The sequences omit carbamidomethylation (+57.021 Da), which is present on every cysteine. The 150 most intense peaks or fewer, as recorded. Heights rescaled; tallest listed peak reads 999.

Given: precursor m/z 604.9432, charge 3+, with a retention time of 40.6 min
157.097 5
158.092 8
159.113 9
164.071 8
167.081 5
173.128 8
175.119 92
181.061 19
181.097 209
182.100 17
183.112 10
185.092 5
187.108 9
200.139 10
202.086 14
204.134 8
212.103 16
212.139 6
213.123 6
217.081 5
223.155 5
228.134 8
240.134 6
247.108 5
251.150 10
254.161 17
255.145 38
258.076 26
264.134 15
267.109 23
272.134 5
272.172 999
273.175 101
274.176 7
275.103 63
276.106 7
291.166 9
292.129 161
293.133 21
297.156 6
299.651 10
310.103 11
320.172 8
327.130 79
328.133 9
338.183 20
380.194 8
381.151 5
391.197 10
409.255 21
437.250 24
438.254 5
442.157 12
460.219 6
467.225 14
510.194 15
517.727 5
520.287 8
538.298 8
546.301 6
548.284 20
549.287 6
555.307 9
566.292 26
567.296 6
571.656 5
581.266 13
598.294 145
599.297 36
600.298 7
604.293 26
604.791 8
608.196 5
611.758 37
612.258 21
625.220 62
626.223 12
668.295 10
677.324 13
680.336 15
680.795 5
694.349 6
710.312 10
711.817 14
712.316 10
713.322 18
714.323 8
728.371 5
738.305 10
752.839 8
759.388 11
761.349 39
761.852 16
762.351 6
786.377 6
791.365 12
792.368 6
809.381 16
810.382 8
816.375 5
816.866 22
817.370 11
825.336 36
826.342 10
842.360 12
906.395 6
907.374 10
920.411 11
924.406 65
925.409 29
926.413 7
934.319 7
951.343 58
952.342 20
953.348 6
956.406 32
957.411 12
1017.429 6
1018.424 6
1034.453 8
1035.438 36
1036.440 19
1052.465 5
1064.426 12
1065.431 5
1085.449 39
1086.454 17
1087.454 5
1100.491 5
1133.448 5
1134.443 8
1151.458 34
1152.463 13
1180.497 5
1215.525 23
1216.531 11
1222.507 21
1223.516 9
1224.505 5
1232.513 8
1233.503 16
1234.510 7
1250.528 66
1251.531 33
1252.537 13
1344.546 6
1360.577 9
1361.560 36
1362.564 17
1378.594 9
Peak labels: 175.119: y1; 272.172: y2; 598.294: y5; 299.651: y5++; 713.322: y6; 842.360: y7; 956.406: y8; 1085.449: y9; 1222.507: y10; 611.758: y10++; 668.295: y11++; 711.817: y12++; 761.349: y13++; 292.129: b2; 391.197: b3; 728.371: b6; 1100.491: b9; 1215.525: b10; 158.092: y1-NH3; 254.161: y2-H2O; 255.145: y2-NH3; 581.266: y5-NH3; 825.336: y7-NH3; 752.839: y13-NH3++; 816.375: y14-H2O++; 816.866: y14-NH3++; 275.103: b2-NH3; 460.219: b4-H2O; 264.134: a2; 159.113: VS-CO internal; 187.108: VS internal; 200.139: QV-CO internal; 212.103: PN internal; 223.155: IH-CO internal; 228.134: QV internal; 251.150: IH internal; 267.109: HE internal; 320.172: SIH-H2O internal; 327.130: DPN internal; 338.183: SIH internal; 380.194: IHE internal; 381.151: HEN internal; 437.250: VSIH internal; 442.157: DPND internal; 467.225: SIHE internal; 510.194: HENE internal; 273.175: y2 isotope; 274.176: y2 2nd isotope; 276.106: b2-NH3 isotope; 293.133: b2 isotope; 328.133: DPN internal isotope; 438.254: VSIH internal isotope; 599.297: y5 isotope; 600.298: y5 2nd isotope; 612.258: y10++ isotope; 712.316: y12++ isotope; 714.323: y6 isotope; 761.852: y13++ isotope; 762.351: y13++ 2nd isotope; 817.370: y14-NH3++ isotope; 826.342: y7-NH3 isotope; 957.411: y8 isotope; 1086.454: y9 isotope; 1087.454: y9 2nd isotope; 1216.531: b10 isotope; 1223.516: y10 isotope
Rank 1: YQVSIHENEDPNDPR, probability 99%
Mods: none
Calculated mass: 1811.8075 Da
Share of listed intensity explained: 65%
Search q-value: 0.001
Precursor neutral mass: 1811.808 Da
Order not fixed by the main ion series: Y1-Q2, P11-D13

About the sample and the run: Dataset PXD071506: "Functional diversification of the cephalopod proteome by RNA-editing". The study covers Homo sapiens and Doryteuthis pealeii. Proteins were proteolysed with trypsin. The peptide ions were fragmented by HCD; the mass spectrometer was Orbitrap Exploris 480.